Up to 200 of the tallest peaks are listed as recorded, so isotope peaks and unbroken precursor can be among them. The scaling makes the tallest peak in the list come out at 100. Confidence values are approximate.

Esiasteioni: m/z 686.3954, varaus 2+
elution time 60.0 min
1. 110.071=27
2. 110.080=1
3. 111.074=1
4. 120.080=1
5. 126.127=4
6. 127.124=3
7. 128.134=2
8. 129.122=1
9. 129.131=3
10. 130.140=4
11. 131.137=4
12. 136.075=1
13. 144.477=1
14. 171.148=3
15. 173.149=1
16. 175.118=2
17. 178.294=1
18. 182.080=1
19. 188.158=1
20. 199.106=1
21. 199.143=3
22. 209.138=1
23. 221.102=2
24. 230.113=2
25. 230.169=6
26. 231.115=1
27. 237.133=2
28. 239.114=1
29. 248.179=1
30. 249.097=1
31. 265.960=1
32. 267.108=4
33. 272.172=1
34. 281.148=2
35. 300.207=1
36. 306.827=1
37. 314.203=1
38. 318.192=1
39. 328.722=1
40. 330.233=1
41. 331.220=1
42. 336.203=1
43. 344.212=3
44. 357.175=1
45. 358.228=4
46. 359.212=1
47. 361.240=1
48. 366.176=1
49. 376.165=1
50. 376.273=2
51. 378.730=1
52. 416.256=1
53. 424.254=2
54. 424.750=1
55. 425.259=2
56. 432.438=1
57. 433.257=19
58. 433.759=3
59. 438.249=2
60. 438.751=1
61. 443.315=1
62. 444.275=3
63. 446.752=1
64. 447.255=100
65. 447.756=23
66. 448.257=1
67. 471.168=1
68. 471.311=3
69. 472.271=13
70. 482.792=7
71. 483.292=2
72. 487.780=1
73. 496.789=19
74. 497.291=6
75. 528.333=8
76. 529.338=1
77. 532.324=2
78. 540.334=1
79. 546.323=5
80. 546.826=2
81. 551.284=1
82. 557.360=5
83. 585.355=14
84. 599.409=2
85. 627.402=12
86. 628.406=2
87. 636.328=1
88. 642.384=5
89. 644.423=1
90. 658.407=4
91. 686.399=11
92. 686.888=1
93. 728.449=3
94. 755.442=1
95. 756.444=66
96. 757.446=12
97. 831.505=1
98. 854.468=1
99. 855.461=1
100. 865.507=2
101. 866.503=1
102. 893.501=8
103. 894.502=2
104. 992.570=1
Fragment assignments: b6^2 = 447.26, b5 = 756.44, Imm-H = 110.07, b6^2 iso1 = 447.76, b7^2 = 496.79, b4 = 627.40, b5 iso1 = 757.45, b6 = 893.50, b3 = 528.33, b7^2 iso1 = 497.29, whole tag = 230.17, b8^2 = 546.32, b1 = 358.23, internal EH = 267.11, tag reporter = 131.14, tag reporter = 126.13, tag reporter = 130.14, a5 = 728.45, tag reporter = 127.12, internal VV = 199.14, internal VV-28 = 171.15, tag reporter = 129.13, b2 = 471.31, b6-18^2 = 438.25, a4 = 599.41, b6 iso1 = 894.50, tag reporter = 128.13, internal HV = 237.13, y2 = 281.15, a6 = 865.51, b8^2 iso1 = 546.83, b4 iso1 = 628.41, internal VEH = 366.18, b3 iso1 = 529.34, a1 = 330.23, internal HV-28 = 209.14, internal EH-28 = 239.11, internal EH-18 = 249.10, y1 = 182.08, Imm-Y = 136.08, b7 = 992.57, Imm-H iso1 = 111.07, a6 iso1 = 866.50, b6-18^2 iso1 = 438.75, a2 = 443.32, internal HVV = 336.20, b7-18^2 = 487.78, b6^2 iso2 = 448.26
Peptide call: (+229.16)-QIGVEHVVVY
Probability correct: 99%
Modifications: a TMT 6/10/11-plex tag on the N-terminus; Calculated mass: 1370.7761 Da; Share of listed intensity explained: 74%; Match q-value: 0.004; Peptide ends: one end was not made by the enzyme

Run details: Species in the dataset: Homo sapiens and Mus musculus. The study identifies ubiquitination substrates of the E3 ligase TRIM2 with ubiquitin-specific proximity labelling and TMT proteomics in transfected HEK293-T cells, maps TMEM106B ubiquitination sites and interactors, and profiles the full proteome of wild type versus TRIM2/TRIM3 double knockout mouse stem cell-derived neurons. Enzyme: trypsin. The technique used to fragment the peptides was HCD.